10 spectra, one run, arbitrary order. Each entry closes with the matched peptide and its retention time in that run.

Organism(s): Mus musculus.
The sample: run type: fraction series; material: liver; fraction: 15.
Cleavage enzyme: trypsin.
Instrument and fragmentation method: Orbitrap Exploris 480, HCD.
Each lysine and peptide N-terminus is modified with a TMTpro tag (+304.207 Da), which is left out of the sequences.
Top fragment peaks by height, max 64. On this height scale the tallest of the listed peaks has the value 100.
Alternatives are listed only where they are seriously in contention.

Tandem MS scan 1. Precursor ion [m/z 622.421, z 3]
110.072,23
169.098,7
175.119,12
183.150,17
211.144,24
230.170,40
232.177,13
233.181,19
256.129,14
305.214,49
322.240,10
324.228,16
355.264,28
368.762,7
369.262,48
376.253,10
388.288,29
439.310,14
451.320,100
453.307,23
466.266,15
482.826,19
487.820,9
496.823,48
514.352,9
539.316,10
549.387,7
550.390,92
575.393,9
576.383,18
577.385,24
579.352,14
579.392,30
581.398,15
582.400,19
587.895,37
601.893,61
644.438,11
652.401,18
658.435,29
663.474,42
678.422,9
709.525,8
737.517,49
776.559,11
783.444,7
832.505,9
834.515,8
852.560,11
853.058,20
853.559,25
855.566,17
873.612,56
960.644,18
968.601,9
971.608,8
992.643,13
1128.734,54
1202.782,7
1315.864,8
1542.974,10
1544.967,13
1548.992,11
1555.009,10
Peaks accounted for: 169.098 (PA internal) | 183.150 (PL-CO internal) | 211.144 (PL internal) | 256.129 (PAS internal) | 305.214 (intact tag) | 324.228 (PLI internal) | 369.262 (b1 2+) | 451.320 (y1) | 453.307 (b3 2+) | 466.266 (PASPL internal) | 487.820 (b4-H2O 2+) | 496.823 (b4 2+) | 550.390 (y2) | 579.352 (PASPLI internal) | 601.893 (b6 2+) | 658.435 (b7 2+) | 663.474 (y3) | 709.525 (a1) | 737.517 (b1) | 776.559 (y4) | 873.612 (y5) | 960.644 (y6) | 992.643 (b4) | 1128.734 (y8) | 1202.782 (b6) | 1315.864 (b7)
Sequence: KPASPLIVK 0.99
Retention time: 41.6 min

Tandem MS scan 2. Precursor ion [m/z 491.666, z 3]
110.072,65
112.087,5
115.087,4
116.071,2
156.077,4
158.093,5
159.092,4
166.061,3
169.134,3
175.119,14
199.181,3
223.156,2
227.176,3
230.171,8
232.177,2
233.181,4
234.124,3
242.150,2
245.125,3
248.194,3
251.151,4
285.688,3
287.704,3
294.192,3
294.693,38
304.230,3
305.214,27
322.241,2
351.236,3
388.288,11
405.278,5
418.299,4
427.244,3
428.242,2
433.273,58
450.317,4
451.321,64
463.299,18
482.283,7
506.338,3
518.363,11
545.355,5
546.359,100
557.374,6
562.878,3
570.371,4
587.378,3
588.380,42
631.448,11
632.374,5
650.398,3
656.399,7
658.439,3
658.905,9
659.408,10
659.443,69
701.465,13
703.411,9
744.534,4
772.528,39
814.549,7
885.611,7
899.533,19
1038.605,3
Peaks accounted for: 110.072 (immonium H) | 199.181 (LI-CO internal) | 223.156 (LH-CO internal) | 227.176 (LI internal) | 251.151 (LH internal) | 294.693 (y2 2+) | 305.214 (intact tag) | 351.236 (y3 2+) | 405.278 (a1) | 433.273 (b1) | 451.321 (y1) | 518.363 (a2) | 546.359 (b2) | 570.371 (y2-H2O) | 588.380 (y2) | 631.448 (a3) | 659.443 (b3) | 701.465 (y3) | 744.534 (a4) | 772.528 (b4) | 814.549 (y4) | 885.611 (b5)
Sequence: QLILLHK 0.99
Retention time: 45.4 min

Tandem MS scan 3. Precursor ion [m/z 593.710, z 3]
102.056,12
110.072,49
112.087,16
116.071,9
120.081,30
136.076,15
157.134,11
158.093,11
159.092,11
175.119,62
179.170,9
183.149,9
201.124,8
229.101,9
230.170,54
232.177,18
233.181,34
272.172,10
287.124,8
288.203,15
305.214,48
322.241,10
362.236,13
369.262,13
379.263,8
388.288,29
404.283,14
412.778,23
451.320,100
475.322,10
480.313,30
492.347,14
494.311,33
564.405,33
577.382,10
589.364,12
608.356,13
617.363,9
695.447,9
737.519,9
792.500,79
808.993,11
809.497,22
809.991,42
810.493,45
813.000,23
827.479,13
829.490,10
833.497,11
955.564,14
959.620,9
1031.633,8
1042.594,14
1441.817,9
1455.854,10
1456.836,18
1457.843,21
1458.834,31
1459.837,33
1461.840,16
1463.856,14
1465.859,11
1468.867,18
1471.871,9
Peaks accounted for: 136.076 (immonium Y) | 305.214 (intact tag) | 369.262 (b1 2+) | 412.778 (b2 2+) | 451.320 (y1) | 494.311 (b3 2+) | 564.405 (y2) | 608.356 (b5 2+) | 695.447 (y3) | 737.519 (b1) | 792.500 (y4) | 955.564 (y5) | 959.620 (a3) | 1042.594 (y6)
Sequence: KSYPMLK 0.99
Retention time: 35.0 min

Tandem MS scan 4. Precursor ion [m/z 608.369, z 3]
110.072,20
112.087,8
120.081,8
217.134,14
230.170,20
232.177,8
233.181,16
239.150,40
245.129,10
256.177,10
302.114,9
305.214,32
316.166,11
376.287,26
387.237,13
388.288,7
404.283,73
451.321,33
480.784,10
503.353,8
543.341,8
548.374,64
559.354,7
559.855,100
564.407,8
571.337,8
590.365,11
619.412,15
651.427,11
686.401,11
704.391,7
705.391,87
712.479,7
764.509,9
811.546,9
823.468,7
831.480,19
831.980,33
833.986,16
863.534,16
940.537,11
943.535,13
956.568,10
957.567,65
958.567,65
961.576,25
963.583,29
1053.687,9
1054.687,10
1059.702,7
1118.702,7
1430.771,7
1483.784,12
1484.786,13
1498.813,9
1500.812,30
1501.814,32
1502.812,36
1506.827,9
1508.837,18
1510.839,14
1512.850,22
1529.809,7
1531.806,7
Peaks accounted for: 112.087 (immonium R-NH3) | 120.081 (immonium F) | 305.214 (intact tag) | 316.166 (PFA internal) | 376.287 (a1) | 404.283 (b1) | 451.321 (y1) | 480.784 (b5 2+) | 548.374 (y2) | 559.855 (y7 2+) | 590.365 (b2) | 619.412 (y3) | 705.391 (b3) | 863.534 (y5) | 943.535 (b5-NH3) | 1118.702 (y7)
Sequence: VWDVRPFAPK 0.99
Retention time: 52.4 min

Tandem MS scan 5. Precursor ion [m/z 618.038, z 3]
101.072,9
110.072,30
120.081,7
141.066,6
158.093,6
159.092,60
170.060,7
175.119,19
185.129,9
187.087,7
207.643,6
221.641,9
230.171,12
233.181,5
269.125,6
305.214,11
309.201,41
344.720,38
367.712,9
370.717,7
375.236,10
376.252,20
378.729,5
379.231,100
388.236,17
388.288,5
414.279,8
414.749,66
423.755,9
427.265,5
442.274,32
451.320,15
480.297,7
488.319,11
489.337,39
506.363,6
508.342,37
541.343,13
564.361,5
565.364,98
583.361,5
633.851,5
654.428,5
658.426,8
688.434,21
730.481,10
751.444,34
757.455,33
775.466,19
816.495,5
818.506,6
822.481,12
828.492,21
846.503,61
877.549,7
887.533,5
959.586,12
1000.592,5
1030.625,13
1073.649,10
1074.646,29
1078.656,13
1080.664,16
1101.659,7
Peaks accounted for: 101.072 (immonium Q) | 159.092 (immonium W) | 185.129 (AL internal) | 305.214 (intact tag) | 367.712 (y4-NH3 2+) | 376.252 (b1) | 451.320 (y1) | 489.337 (b2) | 508.342 (y2) | 565.364 (y3) | 688.434 (b4) | 751.444 (y4) | 757.455 (b5-H2O) | 775.466 (b5) | 818.506 (a6) | 822.481 (y5) | 828.492 (b6-H2O) | 846.503 (b6) | 959.586 (b7) | 1030.625 (b8) | 1101.659 (b9)
Sequence: ALQASALAAWGGK 0.99
Retention time: 61.3 min

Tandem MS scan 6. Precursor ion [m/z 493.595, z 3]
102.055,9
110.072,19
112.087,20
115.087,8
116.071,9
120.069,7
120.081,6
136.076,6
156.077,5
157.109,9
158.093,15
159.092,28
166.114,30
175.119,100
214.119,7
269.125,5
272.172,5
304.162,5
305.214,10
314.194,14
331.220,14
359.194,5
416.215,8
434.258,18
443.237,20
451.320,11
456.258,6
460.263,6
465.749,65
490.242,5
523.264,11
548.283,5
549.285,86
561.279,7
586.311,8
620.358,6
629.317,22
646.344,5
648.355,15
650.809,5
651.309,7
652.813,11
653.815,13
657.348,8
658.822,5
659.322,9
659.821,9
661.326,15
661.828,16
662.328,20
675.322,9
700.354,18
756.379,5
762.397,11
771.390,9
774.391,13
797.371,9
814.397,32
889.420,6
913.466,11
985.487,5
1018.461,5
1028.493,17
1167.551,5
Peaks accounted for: 102.055 (immonium E) | 112.087 (immonium R-NH3) | 157.109 (y1-H2O) | 158.093 (y1-NH3) | 159.092 (immonium W) | 166.114 (y2 2+) | 175.119 (y1) | 214.119 (VN internal) | 305.214 (intact tag) | 314.194 (y2-NH3) | 331.220 (y2) | 359.194 (y5 2+) | 416.215 (y6 2+) | 434.258 (b1) | 443.237 (y3-NH3) | 460.263 (y3) | 465.749 (y7 2+) | 523.264 (y8 2+) | 549.285 (b2) | 620.358 (a3) | 629.317 (y4-NH3) | 646.344 (y4) | 648.355 (b3) | 700.354 (y5-NH3) | 762.397 (b4) | 814.397 (y6-NH3) | 913.466 (y7-NH3) | 1028.493 (y8-NH3)
Sequence: EDVNAWERR 0.99
Retention time: 16.4 min

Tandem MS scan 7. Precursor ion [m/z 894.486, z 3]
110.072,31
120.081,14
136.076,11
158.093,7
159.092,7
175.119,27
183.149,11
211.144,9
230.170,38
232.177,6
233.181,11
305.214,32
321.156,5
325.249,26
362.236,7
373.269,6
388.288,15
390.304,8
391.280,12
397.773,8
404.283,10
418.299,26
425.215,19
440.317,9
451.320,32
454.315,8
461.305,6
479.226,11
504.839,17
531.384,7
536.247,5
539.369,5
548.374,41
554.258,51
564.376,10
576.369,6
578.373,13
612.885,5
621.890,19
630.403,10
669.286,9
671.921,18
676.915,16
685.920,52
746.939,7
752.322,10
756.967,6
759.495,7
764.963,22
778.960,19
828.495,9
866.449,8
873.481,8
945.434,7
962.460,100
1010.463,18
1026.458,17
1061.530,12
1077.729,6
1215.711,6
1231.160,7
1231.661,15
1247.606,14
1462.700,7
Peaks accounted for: 120.081 (immonium F) | 136.076 (immonium Y) | 158.093 (y1-NH3) | 159.092 (immonium W) | 175.119 (y1) | 305.214 (intact tag) | 321.156 (y2-NH3) | 362.236 (b1) | 397.773 (b2 2+) | 425.215 (y3) | 454.315 (b3 2+) | 504.839 (b4 2+) | 536.247 (y4-H2O) | 554.258 (y4) | 578.373 (b5 2+) | 612.885 (b6-H2O 2+) | 621.890 (b6 2+) | 669.286 (y5) | 676.915 (b7-H2O 2+) | 685.920 (b7 2+) | 752.322 (y6-CH4SO) | 778.960 (b8 2+) | 828.495 (b9 2+) | 962.460 (y8-CH4SO) | 1026.458 (y8) | 1061.530 (y9-CH4SO) | 1247.606 (y10-CH4SO) | 1462.700 (y12-CH4SO)
Sequence: GKITFSQWVPLM[Oxidation]DESYR 0.99
Retention time: 73.5 min

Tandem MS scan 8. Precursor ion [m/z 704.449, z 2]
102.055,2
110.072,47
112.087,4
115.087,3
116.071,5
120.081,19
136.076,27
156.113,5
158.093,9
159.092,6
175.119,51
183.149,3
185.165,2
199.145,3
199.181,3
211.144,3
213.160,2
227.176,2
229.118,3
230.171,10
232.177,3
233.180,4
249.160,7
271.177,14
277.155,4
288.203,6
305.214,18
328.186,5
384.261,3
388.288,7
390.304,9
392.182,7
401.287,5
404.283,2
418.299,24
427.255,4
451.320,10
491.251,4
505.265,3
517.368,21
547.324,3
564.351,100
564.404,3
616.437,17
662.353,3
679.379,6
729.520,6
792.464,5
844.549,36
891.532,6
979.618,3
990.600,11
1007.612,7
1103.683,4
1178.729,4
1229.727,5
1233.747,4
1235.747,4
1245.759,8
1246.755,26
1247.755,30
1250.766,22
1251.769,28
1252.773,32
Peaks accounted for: 112.087 (immonium R-NH3) | 136.076 (immonium Y) | 158.093 (y1-NH3) | 175.119 (y1) | 185.165 (VL-CO internal) | 199.145 (VV internal) | 199.181 (II-CO internal) | 213.160 (VL internal) | 227.176 (II internal) | 229.118 (LD internal) | 249.160 (YI-CO internal) | 271.177 (y2-NH3) | 277.155 (YI internal) | 288.203 (y2) | 305.214 (intact tag) | 328.186 (VLD internal) | 384.261 (y3-NH3) | 390.304 (a1) | 392.182 (LDY internal) | 401.287 (y3) | 418.299 (b1) | 427.255 (VVLD internal) | 491.251 (VLDY internal) | 505.265 (LDYI internal) | 517.368 (b2) | 547.324 (y4-NH3) | 564.351 (y4) | 616.437 (b3) | 662.353 (y5-NH3) | 679.379 (y5) | 729.520 (b4) | 792.464 (y6) | 844.549 (b5) | 891.532 (y7) | 979.618 (a6) | 990.600 (y8) | 1007.612 (b6)
Sequence: LVVLDYIIR 0.99
Retention time: 90.7 min

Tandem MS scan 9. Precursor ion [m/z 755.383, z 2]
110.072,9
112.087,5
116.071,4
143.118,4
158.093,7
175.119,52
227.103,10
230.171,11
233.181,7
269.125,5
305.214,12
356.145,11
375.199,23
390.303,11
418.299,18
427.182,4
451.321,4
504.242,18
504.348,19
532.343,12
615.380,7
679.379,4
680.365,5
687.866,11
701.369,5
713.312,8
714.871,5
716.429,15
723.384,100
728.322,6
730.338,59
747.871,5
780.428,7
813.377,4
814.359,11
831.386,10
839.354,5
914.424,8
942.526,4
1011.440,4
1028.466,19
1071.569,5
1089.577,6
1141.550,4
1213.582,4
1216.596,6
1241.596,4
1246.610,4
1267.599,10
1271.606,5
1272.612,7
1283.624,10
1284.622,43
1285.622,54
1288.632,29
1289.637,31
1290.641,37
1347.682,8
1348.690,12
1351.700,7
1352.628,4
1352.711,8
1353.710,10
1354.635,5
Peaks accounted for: 112.087 (immonium R-NH3) | 158.093 (y1-NH3) | 175.119 (y1) | 305.214 (intact tag) | 356.145 (PEE internal) | 375.199 (y3) | 390.303 (a1) | 418.299 (b1) | 427.182 (PEEA internal) | 504.242 (y4) | 504.348 (a2) | 532.343 (b2) | 615.380 (b3-CH4SO) | 679.379 (b3) | 713.312 (y6-NH3) | 716.429 (b4-CH4SO) | 723.384 (parent-CH4SO 2+) | 730.338 (y6) | 780.428 (b4) | 813.377 (y7-H2O) | 814.359 (y7-NH3) | 831.386 (y7) | 914.424 (y8-CH4SO) | 942.526 (b6-CH4SO) | 1028.466 (y9-CH4SO) | 1071.569 (b7-CH4SO)
Sequence: LNM[Oxidation]TPEEAER 0.99
Retention time: 14.6 min

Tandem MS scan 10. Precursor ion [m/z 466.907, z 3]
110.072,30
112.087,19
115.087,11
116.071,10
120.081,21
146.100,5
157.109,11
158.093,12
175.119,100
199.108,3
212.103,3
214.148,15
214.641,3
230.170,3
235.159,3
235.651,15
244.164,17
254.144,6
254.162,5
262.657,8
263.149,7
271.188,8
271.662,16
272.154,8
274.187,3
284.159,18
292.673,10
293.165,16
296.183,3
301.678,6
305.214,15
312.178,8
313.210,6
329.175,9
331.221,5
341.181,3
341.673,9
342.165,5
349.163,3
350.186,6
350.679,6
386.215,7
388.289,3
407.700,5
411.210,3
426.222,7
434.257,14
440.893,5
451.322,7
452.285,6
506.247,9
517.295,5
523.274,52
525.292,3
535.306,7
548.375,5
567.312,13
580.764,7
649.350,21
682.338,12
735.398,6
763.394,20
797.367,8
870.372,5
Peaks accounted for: 112.087 (immonium R-NH3) | 120.081 (immonium F) | 157.109 (y1-H2O) | 158.093 (y1-NH3) | 175.119 (y1) | 235.651 (y3-NH3 2+) | 244.164 (y3 2+) | 292.673 (y4-H2O 2+) | 293.165 (y4-NH3 2+) | 301.678 (y4 2+) | 305.214 (intact tag) | 313.210 (y2-H2O) | 331.221 (y2) | 350.186 (y5-H2O 2+) | 350.679 (y5-NH3 2+) | 407.700 (y6-H2O 2+) | 452.285 (b1) | 567.312 (b2) | 682.338 (b3) | 797.367 (b4)
Sequence: FDDDDRRR 0.99
Retention time: 8.6 min